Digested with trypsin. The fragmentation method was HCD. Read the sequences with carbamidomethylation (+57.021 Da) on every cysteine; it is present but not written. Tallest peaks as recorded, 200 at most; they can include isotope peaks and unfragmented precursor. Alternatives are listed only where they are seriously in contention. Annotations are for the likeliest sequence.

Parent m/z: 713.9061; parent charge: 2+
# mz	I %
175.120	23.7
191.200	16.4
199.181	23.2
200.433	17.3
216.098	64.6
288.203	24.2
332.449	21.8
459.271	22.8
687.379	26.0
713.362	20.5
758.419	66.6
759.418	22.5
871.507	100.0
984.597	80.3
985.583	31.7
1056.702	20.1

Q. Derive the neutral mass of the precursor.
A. The m/z less the proton mass (1.00728), all multiplied by 2, is 1425.798 Da.

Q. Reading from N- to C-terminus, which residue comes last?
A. The residue is arginine (R).

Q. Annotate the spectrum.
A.
871.507  y8
984.597  y9
758.419  y7
216.098  b2
687.379  y6
175.120  y1
459.271  y4
759.418  y7 iso1

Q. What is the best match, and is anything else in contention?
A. NTNLLLALDNLGR, confident

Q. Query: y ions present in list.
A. y1, y4, y6, y7, y8 and y9.

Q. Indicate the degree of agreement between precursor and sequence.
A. Using the theoretical m/z of 713.9043, one obtains an error of +2.6 ppm.

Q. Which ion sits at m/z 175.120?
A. The peak at m/z 175.120 is y1: the last residue (R), charge 1+.